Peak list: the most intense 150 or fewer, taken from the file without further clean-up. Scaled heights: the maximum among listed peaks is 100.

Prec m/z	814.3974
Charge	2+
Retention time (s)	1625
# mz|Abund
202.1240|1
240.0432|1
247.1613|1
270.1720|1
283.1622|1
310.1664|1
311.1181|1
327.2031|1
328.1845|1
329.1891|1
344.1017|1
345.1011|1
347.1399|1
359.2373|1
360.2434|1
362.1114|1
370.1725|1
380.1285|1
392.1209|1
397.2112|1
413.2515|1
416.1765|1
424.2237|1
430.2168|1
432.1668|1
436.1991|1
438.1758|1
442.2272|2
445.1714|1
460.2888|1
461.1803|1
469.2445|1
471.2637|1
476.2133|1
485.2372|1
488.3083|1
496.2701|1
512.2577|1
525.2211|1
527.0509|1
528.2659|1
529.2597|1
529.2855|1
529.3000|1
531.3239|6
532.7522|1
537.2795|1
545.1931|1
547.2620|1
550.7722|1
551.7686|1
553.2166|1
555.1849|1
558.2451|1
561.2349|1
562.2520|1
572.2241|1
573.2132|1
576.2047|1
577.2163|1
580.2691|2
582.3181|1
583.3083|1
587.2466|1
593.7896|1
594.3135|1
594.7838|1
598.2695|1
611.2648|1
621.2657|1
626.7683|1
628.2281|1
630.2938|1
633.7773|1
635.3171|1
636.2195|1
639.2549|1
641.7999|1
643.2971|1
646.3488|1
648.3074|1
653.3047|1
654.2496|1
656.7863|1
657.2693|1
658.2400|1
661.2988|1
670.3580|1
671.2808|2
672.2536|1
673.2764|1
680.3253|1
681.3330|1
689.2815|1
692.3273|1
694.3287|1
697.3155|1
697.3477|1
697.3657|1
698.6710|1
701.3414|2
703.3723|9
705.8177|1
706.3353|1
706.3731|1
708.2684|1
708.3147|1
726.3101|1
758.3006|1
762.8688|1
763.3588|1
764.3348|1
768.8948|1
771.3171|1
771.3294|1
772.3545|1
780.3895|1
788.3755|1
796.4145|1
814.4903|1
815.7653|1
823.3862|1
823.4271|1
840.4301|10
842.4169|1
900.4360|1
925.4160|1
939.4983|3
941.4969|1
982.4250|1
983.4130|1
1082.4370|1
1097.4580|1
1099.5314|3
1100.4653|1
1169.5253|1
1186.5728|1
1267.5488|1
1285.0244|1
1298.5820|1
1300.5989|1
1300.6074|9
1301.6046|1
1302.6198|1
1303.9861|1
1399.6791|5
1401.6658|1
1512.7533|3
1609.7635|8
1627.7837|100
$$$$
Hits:
  DLVNSC[Carbamidomethyl]VHGDATLAR (prob. 99%)
Elemental formula: C66H110N22O24S | Theoretical neutral mass: 1626.7784 Da | Precursor mass error: +1.1 ppm | Share of listed intensity explained: 74% | Backbone bonds with an ion: 12 of 14
Interpreted peaks:
m/z 359.2373: y3
m/z 460.2888: y4
m/z 531.3239: y5
m/z 646.3488: y6
m/z 703.3723: y7
m/z 840.4301: y8
m/z 939.4983: y9
m/z 1099.5314: y10
m/z 1186.5728: y11
m/z 593.7896: y11^2
m/z 1300.6074: y12
m/z 1399.6791: y13
m/z 1512.7533: y14
m/z 328.1845: b3
m/z 442.2272: b4
m/z 529.2597: b5
m/z 689.2815: b6
m/z 925.4160: b8
m/z 982.4250: b9
m/z 1097.4580: b10
m/z 1169.5253: y11-NH3
m/z 641.7999: y12-H2O^2
m/z 424.2237: b4-H2O
m/z 671.2808: b6-H2O
m/z 672.2536: b6-NH3
m/z 771.3294: b7-NH3
m/z 626.7683: b12-NH3^2
m/z 661.2988: a6
m/z 1627.7837: prec
m/z 327.2031: int(LVN)
m/z 344.1017: int(NSC[Carbamidomethyl]-H2O)
m/z 347.1399: int(SC[Carbamidomethyl]V)
m/z 362.1114: int(NSC[Carbamidomethyl])
m/z 461.1803: int(VNSC[Carbamidomethyl])
m/z 1301.6046: y12 M+1

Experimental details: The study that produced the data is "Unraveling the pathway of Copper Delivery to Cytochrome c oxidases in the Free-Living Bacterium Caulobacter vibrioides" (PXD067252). Organism: Caulobacter vibrioides NA1000. The sample: strain: NA1000; material: whole cells. Enzyme: trypsin. Instrument = timsTOF Pro.